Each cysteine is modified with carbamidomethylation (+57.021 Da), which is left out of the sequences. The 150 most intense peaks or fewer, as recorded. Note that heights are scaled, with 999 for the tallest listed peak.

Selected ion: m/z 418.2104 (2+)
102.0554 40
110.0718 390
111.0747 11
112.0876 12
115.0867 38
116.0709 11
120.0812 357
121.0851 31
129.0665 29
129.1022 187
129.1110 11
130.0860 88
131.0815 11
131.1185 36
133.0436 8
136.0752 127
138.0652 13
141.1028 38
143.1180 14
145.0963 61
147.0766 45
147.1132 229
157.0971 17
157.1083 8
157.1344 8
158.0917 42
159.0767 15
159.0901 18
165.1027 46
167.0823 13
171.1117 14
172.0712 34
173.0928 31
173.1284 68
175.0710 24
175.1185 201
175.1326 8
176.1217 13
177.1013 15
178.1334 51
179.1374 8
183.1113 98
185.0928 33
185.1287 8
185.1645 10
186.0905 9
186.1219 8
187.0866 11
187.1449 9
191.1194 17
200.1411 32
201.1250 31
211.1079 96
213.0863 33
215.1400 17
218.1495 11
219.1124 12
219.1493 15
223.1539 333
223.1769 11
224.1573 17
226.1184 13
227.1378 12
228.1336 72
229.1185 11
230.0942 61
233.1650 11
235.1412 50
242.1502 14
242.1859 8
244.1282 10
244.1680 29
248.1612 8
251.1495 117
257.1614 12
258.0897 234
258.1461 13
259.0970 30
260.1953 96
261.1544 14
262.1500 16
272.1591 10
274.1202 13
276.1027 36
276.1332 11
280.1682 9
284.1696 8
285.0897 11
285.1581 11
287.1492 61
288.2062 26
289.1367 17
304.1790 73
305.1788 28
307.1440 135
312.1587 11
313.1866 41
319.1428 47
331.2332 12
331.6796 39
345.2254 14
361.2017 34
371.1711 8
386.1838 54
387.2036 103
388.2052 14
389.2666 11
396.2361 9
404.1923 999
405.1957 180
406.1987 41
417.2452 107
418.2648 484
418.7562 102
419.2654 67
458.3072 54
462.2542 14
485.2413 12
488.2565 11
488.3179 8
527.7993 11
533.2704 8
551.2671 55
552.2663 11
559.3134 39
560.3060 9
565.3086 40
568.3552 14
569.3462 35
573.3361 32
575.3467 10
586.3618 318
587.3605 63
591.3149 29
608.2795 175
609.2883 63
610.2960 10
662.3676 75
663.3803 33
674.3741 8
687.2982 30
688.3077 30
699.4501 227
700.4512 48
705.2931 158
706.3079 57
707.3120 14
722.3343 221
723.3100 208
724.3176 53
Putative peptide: INGFPCK
Confidence: likely
Next best: LNGFPCK [long shot]
Leucine and isoleucine cannot be told apart here.
Ions assigned (top candidate): 147.1132 (y1), 307.1440 (y2), 404.1923 (y3), 551.2671 (y4), 276.1332 (y4²⁺), 608.2795 (y5), 722.3343 (y6), 228.1336 (b2), 285.1581 (b3), 129.1022 (y1-H2O), 130.0860 (y1-NH3), 386.1838 (y3-H2O), 705.2931 (y6-NH3), 211.1079 (b2-NH3), 200.1411 (a2), 257.1614 (a3), 319.1428 (internal NGF), 120.0812 (immonium F), 133.0436 (immonium C(cam)), 121.0851 (immonium F+i), 405.1957 (y3+i), 406.1987 (y3+2i), 552.2663 (y4+i), 609.2883 (y5+i), 610.2960 (y5+2i)

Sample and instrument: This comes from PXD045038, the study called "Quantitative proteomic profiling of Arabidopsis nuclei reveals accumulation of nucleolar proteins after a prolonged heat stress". The sample is from Arabidopsis thaliana. The study asks how heat stress changes the nuclear proteome of Arabidopsis seedlings. Nuclei were isolated from 15-day-old Col-0 seedlings at 22 °C, after 37 °C for 4 h or 24 h, and after 24 h recovery at 22 °C, with three biological replicates each, and analysed by label-free quantification. The sample: strain: Col-0; material: seedling nuclei; time: 15-day-old seedlings; medium: MS medium with 1% sucrose; extract: nuclear protein extract. Protein cleavage by trypsin. Instrument = Q Exactive Plus.